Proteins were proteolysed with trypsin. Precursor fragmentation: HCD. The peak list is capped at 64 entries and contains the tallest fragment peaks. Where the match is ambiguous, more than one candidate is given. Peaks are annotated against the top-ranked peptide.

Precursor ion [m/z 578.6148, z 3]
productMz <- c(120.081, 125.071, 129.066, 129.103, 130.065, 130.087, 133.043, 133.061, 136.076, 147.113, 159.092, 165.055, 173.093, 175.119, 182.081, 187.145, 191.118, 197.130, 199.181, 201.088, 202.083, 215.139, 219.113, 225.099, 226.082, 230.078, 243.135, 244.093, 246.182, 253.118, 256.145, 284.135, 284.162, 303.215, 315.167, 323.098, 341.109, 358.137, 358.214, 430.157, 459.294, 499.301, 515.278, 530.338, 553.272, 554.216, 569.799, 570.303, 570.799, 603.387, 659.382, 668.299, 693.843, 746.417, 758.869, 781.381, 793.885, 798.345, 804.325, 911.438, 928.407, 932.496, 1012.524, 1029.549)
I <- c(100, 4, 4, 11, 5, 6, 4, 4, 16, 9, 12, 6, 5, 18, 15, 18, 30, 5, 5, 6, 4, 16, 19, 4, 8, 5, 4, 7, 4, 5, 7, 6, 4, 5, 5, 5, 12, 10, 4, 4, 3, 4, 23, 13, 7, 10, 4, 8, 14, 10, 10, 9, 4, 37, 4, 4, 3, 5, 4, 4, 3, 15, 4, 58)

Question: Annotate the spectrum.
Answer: y_1 = 175.119; y_2 = 303.215; y_4 = 530.338; y_5 = 659.382; y_6 = 746.417; y_7 = 932.496; y_8 = 1029.549; y_8++ = 515.278; y_11++ = 693.843; y_13++ = 793.885; b_2 = 219.113; y_8-NH3 = 1012.524; y_9-H2O++ = 570.303; y_9-NH3++ = 570.799; a_2 = 191.118; internal AE-CO = 173.093; internal AE = 201.088; internal ND-CO = 202.083; internal EN-H2O = 226.082; internal ND = 230.078; internal EN = 244.093; internal NDQ = 358.137; internal AEND = 430.157; Imm-F = 120.081; Imm-W = 159.092

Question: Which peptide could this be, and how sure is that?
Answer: FAENDQPWSENIKR
Match confidence: secure

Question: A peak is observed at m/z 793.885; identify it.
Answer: At m/z 793.885 the ion is y_13++, which denotes the last 13 residues (AENDQPWSENIKR), charge 2+.